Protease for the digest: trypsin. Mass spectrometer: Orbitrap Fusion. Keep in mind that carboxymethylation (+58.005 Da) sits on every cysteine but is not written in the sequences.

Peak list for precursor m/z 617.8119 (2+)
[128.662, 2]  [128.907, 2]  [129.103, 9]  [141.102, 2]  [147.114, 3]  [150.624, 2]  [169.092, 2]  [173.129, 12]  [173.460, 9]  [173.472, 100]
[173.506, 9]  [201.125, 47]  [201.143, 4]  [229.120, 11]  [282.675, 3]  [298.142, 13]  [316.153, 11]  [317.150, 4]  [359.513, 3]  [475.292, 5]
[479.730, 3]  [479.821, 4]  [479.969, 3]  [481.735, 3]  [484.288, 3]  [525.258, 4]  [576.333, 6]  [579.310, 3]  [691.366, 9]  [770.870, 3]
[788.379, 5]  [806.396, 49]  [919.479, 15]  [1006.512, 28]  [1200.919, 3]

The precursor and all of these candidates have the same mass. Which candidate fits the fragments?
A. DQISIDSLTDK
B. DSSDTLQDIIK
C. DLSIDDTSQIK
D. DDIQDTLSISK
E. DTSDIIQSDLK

Choose C, DLSIDDTSQIK. The number of matched b and y ions is 1 for A, 1 for B, 8 for C, 1 for D and 1 for E.

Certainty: confident
Assigned peaks: 129.103 [y_1-H2O+]; 147.114 [y_1+]; 201.125 [a_2+]; 229.120 [b_2+]; 298.142 [b_3-H2O+]; 316.153 [b_3+]; 317.150 [int(TSQ)]; 475.292 [y_4+]; 691.366 [y_6+]; 788.379 [y_7-H2O+]; 806.396 [y_7+]; 919.479 [y_8+]; 1006.512 [y_9+]